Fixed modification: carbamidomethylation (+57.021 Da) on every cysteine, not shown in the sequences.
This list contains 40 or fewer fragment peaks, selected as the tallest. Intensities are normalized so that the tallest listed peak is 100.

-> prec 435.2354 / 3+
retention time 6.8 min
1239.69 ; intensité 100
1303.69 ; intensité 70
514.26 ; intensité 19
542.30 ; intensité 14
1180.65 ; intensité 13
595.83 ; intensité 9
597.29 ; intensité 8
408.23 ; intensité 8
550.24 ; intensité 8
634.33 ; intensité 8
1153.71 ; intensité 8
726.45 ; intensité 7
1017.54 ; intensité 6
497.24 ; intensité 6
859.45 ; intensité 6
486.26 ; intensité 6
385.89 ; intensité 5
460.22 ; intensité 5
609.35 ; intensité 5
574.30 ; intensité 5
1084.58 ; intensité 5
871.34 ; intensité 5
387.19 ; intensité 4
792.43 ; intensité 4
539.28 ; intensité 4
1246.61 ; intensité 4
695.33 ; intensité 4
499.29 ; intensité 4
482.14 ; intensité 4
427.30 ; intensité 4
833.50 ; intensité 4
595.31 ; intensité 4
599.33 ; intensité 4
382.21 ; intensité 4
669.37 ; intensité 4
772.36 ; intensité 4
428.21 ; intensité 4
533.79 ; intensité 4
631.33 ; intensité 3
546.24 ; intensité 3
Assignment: RLEDM[+15.9949]QALRR
Probability correct: 60%
Other candidates: nothing close
Fragment assignments: 1303.69 (parent), 514.26 (b4), 542.30 (y9-CH4SO^2), 597.29 (b5-CH4SO), 497.24 (b4-NH3), 574.30 (y9^2), 382.21 (b3-NH3)

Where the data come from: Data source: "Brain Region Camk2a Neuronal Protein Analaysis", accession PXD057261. The sample derives from Mus musculus. Brain tissue sonicated in urea/SDS lysis buffer, lipid and nucleic acid removal, pre-clearing, enrichment of azide-labelled proteins on DBCO agarose beads, digestion, desalting; nanoElute C18 25 cm, 32 min gradient, timsTOF Pro DDA-PASEF. The sample: extract: BONCAT-labelled protein enrichment (DBCO beads). The proteins had been digested by trypsin. Instrument | timsTOF Pro.